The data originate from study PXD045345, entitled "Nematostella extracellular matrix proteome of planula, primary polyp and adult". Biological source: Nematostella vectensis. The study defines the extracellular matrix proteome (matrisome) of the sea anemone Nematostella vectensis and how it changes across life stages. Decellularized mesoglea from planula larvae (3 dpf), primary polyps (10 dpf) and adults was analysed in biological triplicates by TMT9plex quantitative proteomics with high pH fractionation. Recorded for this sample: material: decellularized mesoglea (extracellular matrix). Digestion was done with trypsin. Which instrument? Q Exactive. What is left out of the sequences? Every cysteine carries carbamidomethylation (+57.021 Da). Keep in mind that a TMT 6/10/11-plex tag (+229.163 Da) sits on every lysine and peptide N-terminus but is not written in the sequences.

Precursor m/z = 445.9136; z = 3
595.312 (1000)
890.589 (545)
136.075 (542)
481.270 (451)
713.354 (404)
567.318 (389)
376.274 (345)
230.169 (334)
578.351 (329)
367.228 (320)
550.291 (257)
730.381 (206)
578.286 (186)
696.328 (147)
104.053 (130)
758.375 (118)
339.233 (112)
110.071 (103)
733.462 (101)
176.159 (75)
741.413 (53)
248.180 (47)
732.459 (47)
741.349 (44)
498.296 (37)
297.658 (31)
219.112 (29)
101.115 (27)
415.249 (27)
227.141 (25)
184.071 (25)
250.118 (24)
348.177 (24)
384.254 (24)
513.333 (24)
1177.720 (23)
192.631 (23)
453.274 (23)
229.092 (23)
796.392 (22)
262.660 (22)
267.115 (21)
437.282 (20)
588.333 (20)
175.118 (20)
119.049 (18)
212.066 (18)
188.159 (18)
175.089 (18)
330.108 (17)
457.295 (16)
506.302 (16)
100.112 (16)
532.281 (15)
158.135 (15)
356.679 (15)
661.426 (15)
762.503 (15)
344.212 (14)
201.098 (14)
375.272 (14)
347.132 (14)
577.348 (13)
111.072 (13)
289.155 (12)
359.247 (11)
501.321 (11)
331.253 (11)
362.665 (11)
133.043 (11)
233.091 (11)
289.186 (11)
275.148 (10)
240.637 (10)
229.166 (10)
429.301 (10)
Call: HNNYMAK
How sure: highly likely
PTMs: only the fixed ones
Molecular formula: C53[13C]8H96N14[15N]2O15S
Calculated monoisotopic mass: 1334.7171 Da
Matched intensity: 66%
Bond coverage: 5 of 6
Measured neutral mass: 1334.719 Da
Order not fixed by the main ion series: M5-A6
Identified fragments: 595.312 [b3]; 136.075 [imm(Y)]; 481.270 [b2]; 567.318 [a3]; 376.274 [y1]; 230.169 [intact tag]; 578.351 [y3]; 367.228 [b1]; 730.381 [a4]; 578.286 [b3-17]; 104.053 [imm(M)]; 758.375 [b4]; 339.233 [a1]; 110.071 [imm(H)]; 741.413 [y4]; 741.349 [b4-17]; 453.274 [a2]; 229.092 [int. NN]; 201.098 [int. NN-28]; 289.155 [b3-18^2+]; 359.247 [y1-17]; 429.301 [y2-18]